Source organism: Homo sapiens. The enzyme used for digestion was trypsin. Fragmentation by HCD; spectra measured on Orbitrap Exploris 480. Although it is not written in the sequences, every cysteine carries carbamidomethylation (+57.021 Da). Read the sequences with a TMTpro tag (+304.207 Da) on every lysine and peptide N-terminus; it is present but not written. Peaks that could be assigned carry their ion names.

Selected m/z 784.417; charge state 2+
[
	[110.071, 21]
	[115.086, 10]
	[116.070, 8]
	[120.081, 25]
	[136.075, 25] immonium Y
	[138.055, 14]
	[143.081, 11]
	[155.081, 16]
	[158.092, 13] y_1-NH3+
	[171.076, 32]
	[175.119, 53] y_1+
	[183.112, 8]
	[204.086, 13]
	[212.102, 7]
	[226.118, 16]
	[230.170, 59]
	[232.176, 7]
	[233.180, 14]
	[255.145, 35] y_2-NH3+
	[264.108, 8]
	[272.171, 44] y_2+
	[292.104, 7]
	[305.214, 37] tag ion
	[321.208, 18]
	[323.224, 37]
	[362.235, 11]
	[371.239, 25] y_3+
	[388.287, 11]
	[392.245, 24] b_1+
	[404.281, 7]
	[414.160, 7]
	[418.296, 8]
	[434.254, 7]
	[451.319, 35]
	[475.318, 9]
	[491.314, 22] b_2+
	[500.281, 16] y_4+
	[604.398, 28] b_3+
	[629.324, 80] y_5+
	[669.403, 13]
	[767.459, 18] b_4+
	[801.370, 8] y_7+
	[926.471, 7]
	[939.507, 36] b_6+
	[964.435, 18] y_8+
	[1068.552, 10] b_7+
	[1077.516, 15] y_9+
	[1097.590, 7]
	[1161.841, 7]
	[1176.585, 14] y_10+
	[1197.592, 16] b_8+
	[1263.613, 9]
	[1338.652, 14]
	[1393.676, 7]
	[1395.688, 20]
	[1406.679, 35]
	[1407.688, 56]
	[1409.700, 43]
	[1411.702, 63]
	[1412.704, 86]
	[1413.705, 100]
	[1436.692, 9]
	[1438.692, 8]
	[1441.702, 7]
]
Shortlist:
1. SVLYGDEEVPR (0.99)
Explained intensity: 37%
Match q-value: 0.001
Protein's organism: Homo sapiens
Measured neutral mass: 1566.819 Da
Stretches of unproven order: G5-D6